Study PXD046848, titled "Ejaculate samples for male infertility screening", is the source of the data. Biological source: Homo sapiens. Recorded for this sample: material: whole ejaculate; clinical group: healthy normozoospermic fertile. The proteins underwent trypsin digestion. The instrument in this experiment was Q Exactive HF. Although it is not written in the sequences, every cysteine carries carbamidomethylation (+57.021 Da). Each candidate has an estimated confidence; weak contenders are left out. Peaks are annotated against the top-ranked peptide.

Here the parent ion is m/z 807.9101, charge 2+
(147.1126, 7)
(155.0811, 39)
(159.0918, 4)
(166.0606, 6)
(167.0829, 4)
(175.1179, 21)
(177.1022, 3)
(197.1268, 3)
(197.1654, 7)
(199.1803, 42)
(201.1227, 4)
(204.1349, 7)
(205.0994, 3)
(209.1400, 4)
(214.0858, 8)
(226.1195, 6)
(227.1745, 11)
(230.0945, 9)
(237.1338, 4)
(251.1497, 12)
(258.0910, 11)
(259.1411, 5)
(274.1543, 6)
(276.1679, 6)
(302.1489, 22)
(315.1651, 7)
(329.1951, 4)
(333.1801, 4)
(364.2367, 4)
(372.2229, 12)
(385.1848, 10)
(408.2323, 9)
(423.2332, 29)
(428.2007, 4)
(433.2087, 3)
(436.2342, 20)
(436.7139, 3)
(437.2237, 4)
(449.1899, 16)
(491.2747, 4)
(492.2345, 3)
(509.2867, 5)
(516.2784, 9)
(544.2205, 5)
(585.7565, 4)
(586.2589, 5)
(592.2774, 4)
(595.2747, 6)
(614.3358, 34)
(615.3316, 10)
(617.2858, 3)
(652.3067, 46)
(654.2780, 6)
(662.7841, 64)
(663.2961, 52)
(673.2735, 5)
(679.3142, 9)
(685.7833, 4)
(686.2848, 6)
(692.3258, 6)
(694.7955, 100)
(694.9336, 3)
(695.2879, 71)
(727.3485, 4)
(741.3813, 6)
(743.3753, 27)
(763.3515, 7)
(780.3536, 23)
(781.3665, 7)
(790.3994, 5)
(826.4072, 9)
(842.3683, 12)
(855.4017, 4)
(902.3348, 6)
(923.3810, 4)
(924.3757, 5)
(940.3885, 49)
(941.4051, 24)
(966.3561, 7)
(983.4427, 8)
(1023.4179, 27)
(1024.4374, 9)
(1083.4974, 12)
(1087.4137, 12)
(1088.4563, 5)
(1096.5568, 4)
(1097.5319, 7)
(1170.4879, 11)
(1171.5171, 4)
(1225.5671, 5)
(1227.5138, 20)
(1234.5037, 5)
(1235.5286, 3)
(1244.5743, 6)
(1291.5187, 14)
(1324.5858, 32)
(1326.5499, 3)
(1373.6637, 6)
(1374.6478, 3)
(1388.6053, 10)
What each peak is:
147.11 → y1
204.13 → y2
315.17 → y3-H2O
333.18 → y3
592.28 → y5
679.31 → y6
842.37 → y7
1097.53 → y10
1244.57 → y11
1373.66 → y12
Top candidate: KIEFGVVYSCVEGK
Match confidence: 90%
Modified residues: only the fixed ones | Calculated mass: 1613.8123 Da | Mass error: -4.1 ppm | Bond coverage: 9 of 13 | Protein's organism: Homo sapiens | Residues whose order the peaks leave open: K1-I2, G5-V7, C10-V11
Probably co-isolated: IIPGFM[+15.9949]CQGGDFTR/2 at m/z 807.87, with y1 175.12, b2 227.17, y2 276.17, y3 423.23, y6 652.31, y10 1234.50, y11 1291.52